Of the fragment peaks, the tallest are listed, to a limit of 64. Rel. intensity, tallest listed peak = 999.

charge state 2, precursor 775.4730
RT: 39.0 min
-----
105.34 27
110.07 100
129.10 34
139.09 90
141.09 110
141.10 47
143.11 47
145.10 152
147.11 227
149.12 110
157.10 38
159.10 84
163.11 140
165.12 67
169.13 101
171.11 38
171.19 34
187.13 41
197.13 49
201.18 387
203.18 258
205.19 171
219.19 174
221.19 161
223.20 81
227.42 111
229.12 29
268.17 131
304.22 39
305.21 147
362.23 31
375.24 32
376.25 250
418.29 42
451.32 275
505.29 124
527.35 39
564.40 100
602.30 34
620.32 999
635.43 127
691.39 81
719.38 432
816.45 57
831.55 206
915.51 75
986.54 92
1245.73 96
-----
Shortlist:
* (itraq8)-AEDVPVALK(itraq8) - 99%
Modifications: an iTRAQ 8-plex tag on the N-terminus and an iTRAQ 8-plex tag on K9
Chemical formula: C56[13C]14H120N16[15N]2O20
Calculated mass: 1548.9337 Da
Matched intensity: 49%
Cleavages seen: 7 of 8
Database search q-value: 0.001
Measured neutral mass: 1548.931 Da
Residues the ladder does not order: P5-V6
Marked peaks: 620.32 b3, 719.38 b4, 451.32 y1, 376.25 b1, 831.55 y5, 305.21 cleaved tag, 635.43 y3, 505.29 b2, 169.13 int. VP-CO, 564.40 y2, 986.54 b7, 691.39 a4, 915.51 b6, 197.13 int. VP, 602.30 b3-H2O

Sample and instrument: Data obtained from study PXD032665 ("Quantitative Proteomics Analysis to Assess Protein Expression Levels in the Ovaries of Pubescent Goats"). Biological source: Capra hircus. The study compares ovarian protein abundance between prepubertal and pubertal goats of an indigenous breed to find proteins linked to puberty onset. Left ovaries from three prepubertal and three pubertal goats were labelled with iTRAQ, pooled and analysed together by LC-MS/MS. The sample: strain: Anhui white goat; material: ovary; itraq mix: prepubertal and pubertal ovaries. Protease for the digest: trypsin. Instrument used: Q Exactive HF.